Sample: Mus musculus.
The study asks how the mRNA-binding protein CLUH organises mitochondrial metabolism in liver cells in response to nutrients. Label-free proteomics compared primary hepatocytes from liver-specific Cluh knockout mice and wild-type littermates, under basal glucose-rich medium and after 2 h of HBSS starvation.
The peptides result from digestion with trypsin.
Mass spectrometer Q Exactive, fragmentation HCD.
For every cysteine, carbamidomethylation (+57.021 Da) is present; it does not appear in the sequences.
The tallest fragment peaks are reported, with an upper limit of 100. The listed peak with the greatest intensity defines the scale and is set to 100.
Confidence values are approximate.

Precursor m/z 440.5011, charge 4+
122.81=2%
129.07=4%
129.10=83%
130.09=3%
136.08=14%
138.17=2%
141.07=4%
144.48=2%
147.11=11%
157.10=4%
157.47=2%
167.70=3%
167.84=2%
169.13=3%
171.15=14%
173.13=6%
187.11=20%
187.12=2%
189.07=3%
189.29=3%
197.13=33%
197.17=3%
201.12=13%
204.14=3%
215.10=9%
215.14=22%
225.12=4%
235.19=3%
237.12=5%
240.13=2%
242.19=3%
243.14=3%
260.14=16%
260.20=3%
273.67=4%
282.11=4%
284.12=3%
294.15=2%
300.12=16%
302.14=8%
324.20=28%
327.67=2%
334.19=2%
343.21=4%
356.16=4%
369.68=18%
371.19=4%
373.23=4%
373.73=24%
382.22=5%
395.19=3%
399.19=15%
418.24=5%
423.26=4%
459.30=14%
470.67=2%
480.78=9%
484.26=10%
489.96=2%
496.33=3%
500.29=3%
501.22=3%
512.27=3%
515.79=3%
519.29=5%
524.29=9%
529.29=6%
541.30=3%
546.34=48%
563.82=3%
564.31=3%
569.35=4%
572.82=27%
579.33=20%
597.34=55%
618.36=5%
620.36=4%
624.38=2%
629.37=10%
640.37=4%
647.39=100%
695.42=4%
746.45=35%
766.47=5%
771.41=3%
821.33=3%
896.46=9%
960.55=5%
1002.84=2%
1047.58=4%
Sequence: ELMKLPSDVVTSVRGK (0.99)
Theoretical neutral mass: 1757.9710 Da
Mass error: +2.5 ppm
Cleavages seen: 12 of 15
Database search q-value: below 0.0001
Protein match: Ornithine aminotransferase, mitochondrial (Oat, P29758)
Location: 359-374
Neutral mass: 1757.975 Da
What each peak is:
| m/z | ion |
|---|---|
| 147.11 | y1 |
| 204.14 | y2 |
| 459.30 | y4 |
| 546.34 | y5 |
| 273.67 | y5++ |
| 647.39 | y6 |
| 324.20 | y6++ |
| 746.45 | y7 |
| 373.73 | y7++ |
| 423.26 | y8++ |
| 960.55 | y9 |
| 480.78 | y9++ |
| 1047.58 | y10 |
| 524.29 | y10++ |
| 572.82 | y11++ |
| 382.22 | y11+++ |
| 629.37 | y12++ |
| 243.14 | b2 |
| 519.29 | b14+++ |
| 129.10 | y1-H2O |
| 130.09 | y1-NH3 |
| 187.11 | y2-NH3 |
| 343.21 | y3-NH3 |
| 563.82 | y11-H2O++ |
| 620.36 | y12-H2O++ |
| 225.12 | b2-H2O |
| 356.16 | b3-H2O |
| 484.26 | b4-H2O |
| 597.34 | b5-H2O |
| 896.46 | b8-H2O |
| 215.14 | a2 |
| 173.13 | internal-VT-CO |
| 201.12 | internal-VT |
| 215.10 | internal-DV |
| 242.19 | internal-KL |
| 260.14 | internal-MK |
| 282.11 | internal-PSD-H2O |
| 284.12 | internal-SDV-H2O |
| 300.12 | internal-PSD |
| 302.14 | internal-SDV |
| 373.23 | internal-LMK |
| 399.19 | internal-PSDV |